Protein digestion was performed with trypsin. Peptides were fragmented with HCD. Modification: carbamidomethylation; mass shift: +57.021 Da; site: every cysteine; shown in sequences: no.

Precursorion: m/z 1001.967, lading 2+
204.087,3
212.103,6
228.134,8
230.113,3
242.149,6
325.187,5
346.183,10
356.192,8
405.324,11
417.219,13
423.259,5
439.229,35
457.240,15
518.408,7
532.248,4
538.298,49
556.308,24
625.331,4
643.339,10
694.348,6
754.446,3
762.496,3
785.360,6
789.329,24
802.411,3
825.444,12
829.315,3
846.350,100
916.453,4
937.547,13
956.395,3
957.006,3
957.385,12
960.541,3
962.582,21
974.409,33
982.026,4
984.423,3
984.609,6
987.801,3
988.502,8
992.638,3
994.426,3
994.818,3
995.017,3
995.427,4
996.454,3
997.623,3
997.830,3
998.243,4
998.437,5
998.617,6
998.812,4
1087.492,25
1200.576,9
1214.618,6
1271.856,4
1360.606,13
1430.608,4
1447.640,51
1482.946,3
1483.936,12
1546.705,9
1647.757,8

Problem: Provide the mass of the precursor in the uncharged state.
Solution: Subtract 1.00728 from the m/z and multiply the result by 2: 2001.919 Da.

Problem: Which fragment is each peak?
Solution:
ion	m/z
y(3) +GNR	346.183
y(4) +A	417.219
y(5) +D	532.248
y(7) +PC	789.329
y(8) +G	846.350
y(9) +Q	974.409
y(10) +L	1087.492
y(11) +L	1200.576
y(12) +C	1360.606
y(13) +S	1447.640
y(14) +V	1546.705
y(15) +T	1647.757
b(2) +(carb)-AI	228.134
b(3) +Q	356.192
b(4) +T	457.240
b(5) +V	556.308
b(6) +S	643.339
b(8) +CL	916.453
b(11) +LQG	1214.618
y(9)-H2O	956.395
y(9)-NH3	957.385
y(13)-NH3	1430.608
b(4)-H2O	439.229
b(5)-H2O	538.298
b(6)-H2O	625.331
b(7)-H2O	785.360
QT-H2O internal	212.103
QT internal	230.113
IQ internal	242.149

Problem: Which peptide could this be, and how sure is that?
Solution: (carb)-AIQTVSCLLQGPCDAGNR
Conf.: 0.90

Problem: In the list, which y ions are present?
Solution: y3, y4, y5, y7, y8, y9, y10, y11, y12, y13, y14 and y15.

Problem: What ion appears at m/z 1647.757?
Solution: The ion observed at m/z 1647.757 is y(15). It represents the last 15 residues (TVSCLLQGPCDAGNR), charge 1+.

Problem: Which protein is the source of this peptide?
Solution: Protein unc-45 homolog A (UNC45A, Q9H3U1), residues 414 to 431.